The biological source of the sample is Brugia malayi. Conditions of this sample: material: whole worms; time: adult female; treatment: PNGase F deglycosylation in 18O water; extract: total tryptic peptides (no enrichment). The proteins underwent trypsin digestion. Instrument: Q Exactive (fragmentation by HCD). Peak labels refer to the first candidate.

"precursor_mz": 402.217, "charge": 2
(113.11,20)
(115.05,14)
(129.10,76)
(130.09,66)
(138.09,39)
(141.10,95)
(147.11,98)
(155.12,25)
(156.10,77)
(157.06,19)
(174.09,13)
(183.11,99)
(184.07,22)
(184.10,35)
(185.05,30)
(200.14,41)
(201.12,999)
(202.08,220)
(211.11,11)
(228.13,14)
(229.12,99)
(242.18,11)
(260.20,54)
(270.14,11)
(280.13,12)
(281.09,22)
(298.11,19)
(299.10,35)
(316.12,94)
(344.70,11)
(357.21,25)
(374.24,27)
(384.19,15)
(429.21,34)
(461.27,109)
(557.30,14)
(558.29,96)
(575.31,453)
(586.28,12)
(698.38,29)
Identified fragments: 147.11 [y(1)] | 260.20 [y(2)] | 374.24 [y(3)] | 461.27 [y(4)] | 575.31 [y(5)] | 344.70 [y(6)++] | 229.12 [b(2)] | 129.10 [y(1)-H2O] | 130.09 [y(1)-NH3] | 242.18 [y(2)-H2O] | 357.21 [y(3)-NH3] | 557.30 [y(5)-H2O] | 558.29 [y(5)-NH3] | 211.11 [b(2)-H2O] | 201.12 [a(2)] | 174.09 [int. NS-CO] | 184.07 [int. NS-H2O] | 200.14 [int. LN-CO] | 202.08 [int. NS] | 228.13 [int. LN] | 298.11 [int. NSN-H2O] | 316.12 [int. NSN] | 429.21 [int. LNSN]
Likeliest peptide: DLNSNIK (confidence 99%)
Elemental formula: C33H58N10O13
Matched intensity: 82%
Backbone bonds with an ion: 6 of 6
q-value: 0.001
Order not shown by the fragments: none